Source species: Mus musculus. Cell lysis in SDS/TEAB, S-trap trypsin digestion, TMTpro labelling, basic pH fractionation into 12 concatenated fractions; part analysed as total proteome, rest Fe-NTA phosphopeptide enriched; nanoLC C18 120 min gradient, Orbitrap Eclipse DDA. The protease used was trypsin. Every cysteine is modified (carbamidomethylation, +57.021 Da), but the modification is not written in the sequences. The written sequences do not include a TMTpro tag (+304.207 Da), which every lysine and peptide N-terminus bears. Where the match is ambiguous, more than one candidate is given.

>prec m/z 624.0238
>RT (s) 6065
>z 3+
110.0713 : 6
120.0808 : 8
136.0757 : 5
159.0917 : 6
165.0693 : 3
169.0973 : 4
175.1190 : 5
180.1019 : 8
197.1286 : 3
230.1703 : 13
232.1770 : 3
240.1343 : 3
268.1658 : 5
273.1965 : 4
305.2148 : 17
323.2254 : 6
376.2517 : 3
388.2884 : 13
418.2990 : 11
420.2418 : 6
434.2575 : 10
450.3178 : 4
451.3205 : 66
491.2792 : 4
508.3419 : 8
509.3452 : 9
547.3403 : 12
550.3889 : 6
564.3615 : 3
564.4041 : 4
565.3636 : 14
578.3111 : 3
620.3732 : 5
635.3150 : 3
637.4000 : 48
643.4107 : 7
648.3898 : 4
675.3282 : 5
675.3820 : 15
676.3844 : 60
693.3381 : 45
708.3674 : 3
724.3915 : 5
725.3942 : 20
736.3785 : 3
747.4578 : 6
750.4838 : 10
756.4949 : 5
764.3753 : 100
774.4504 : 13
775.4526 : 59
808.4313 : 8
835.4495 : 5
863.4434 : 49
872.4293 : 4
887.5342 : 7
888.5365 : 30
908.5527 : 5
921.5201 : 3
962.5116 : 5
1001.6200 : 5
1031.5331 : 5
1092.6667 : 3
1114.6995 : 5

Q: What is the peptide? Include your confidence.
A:
1. DASDAVVSAIWK	0.99

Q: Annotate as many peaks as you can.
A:
m/z 159.09: imm(W)
m/z 305.21: whole tag
m/z 420.24: b1+
m/z 451.32: y1+
m/z 491.28: b2+
m/z 578.31: b3+
m/z 620.37: y2-NH3+
m/z 637.40: y2+
m/z 675.33: b4-H2O+
m/z 693.34: b4+
m/z 736.38: a5+
m/z 750.48: y3+
m/z 764.38: b5+
m/z 835.45: a6+
m/z 863.44: b6+
m/z 908.55: y5+
m/z 962.51: b7+
m/z 1031.53: b8-H2O+
Probable second peptide in the scan: ELEVLLM[Oxidation]CNK, charge 3, m/z 625.02; its peaks: b2+ 547.34, y2+ 565.36, b3+ 676.38, y3+ 725.39, b4+ 775.45, y4+ 872.43, b5+ 888.54, b6+ 1001.62